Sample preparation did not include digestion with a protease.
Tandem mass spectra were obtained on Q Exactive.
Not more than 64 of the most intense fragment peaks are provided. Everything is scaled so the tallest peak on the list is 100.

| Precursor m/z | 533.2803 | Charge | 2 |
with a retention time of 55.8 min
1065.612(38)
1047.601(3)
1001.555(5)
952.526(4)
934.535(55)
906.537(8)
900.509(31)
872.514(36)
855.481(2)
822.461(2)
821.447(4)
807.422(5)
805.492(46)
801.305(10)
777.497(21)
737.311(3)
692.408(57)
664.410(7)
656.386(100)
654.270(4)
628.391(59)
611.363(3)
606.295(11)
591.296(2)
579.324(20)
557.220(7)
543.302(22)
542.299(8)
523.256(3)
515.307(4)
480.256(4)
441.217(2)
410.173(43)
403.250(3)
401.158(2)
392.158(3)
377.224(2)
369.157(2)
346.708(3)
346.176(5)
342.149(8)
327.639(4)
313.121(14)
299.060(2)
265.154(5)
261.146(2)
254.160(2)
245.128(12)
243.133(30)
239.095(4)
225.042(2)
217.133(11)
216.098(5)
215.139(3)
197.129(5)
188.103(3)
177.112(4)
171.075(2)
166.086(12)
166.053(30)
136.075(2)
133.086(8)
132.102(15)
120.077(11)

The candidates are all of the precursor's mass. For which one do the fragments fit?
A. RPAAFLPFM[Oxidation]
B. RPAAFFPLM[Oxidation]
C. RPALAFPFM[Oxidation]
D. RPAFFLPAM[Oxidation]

Choice A (RPAAFLPFM[Oxidation]).

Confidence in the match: confident, 99%
Assignments: 166.053 y1, 254.160 b2, 313.121 y2, 346.176 y3-CH4SO, 377.224 b7++, 410.173 y3, 515.307 a5, 523.256 y4, 543.302 b5, 628.391 a6, 656.386 b6, 872.514 a8, 900.509 b8